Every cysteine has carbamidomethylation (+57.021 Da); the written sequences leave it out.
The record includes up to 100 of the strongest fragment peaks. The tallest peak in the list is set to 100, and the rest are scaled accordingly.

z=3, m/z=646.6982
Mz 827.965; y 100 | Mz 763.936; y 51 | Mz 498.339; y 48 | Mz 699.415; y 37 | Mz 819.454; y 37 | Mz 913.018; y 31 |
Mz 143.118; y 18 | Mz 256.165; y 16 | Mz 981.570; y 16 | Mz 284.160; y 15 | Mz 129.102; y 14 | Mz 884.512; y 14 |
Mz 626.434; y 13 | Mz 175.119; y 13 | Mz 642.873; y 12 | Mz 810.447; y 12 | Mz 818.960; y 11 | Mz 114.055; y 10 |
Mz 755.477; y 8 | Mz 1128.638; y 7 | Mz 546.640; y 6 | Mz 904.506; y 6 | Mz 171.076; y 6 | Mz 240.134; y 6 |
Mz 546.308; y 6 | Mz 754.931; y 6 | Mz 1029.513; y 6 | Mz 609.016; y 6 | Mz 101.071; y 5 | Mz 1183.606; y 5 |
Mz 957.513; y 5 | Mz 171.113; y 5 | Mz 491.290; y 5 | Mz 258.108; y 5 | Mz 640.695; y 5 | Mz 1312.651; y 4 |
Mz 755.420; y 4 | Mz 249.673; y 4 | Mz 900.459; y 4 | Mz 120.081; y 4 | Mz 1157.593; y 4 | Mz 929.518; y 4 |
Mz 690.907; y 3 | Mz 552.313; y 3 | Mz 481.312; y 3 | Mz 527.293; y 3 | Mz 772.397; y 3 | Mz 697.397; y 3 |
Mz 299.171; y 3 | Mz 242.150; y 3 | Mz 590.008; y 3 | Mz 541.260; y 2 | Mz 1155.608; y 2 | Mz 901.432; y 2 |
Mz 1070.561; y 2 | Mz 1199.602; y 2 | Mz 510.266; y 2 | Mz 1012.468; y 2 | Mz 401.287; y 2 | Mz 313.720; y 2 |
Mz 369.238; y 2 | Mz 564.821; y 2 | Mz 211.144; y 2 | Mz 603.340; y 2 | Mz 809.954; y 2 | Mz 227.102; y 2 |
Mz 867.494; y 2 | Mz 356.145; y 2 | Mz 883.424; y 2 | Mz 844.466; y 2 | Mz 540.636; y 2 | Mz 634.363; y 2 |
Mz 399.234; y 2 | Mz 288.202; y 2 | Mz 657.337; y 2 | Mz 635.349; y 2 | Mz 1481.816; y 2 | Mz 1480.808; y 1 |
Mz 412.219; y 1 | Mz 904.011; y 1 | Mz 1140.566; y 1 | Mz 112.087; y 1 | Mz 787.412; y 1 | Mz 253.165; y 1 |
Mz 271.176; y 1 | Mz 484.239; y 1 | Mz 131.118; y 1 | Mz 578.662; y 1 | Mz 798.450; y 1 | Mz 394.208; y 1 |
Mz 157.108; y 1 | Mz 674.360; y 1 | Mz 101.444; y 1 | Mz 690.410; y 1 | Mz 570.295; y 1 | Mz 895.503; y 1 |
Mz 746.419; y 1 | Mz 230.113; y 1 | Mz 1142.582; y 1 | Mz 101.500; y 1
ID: [Acetyl]-AGLQELRFPEEKPLLR (confidence 99%)
Modifications: acetylation on the N-terminus | Molecular formula: C88H144N24O25 | Theoretical neutral mass: 1937.0734 Da | Neutral mass: 1937.073 Da | Residues whose order the peaks leave open: none
Ion assignments:
y1	175.119
y2	288.202
y3	401.287
y4	498.339
y4++	249.673
y5	626.434
y5++	313.720
y6	755.477
y7	884.512
y8	981.570
y8++	491.290
y9	1128.638
y9++	564.821
y10++	642.873
y11++	699.415
y12++	763.936
y13++	827.965
y13+++	552.313
y14+++	590.008
y15++	913.018
y15+++	609.016
b1	114.055
b2	171.076
b3	284.160
b4	412.219
b5	541.260
b7	810.447
b8	957.513
b10	1183.606
b11	1312.651
y1-H2O	157.108
y2-NH3	271.176
y4-NH3	481.312
y6-H2O++	369.238
y7-NH3	867.494
y10-NH3++	634.363
y11-H2O++	690.410
y11-NH3++	690.907
y12-H2O++	754.931
y12-NH3++	755.420
y13-H2O++	818.960
y13-NH3++	819.454
y15-H2O++	904.011
y15-NH3++	904.506
b4-H2O	394.208
a3	256.165
a8	929.518
a10	1155.608
prec-H2O+++	640.695
internal-GL-CO	143.118
internal-GL	171.113
internal-PL	211.144
internal-PE	227.102
internal-QE-CO	230.113
internal-LQ	242.150
internal-QE	258.108
internal-GLQ	299.171
internal-PEE	356.145
internal-ELR	399.234
internal-PEEK	484.239
internal-QELR	527.293
imm Q	101.071
imm R-NH3	112.087
imm F	120.081

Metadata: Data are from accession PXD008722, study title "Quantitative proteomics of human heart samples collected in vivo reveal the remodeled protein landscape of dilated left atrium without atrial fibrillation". In terms of species, the sample is from Homo sapiens. Conditions of this sample: material: right atrium biopsy; clinical group: mitral valve regurgitation; fraction: 1. Protease for the digest: trypsin. Mass spectrometer Q Exactive, fragmentation HCD.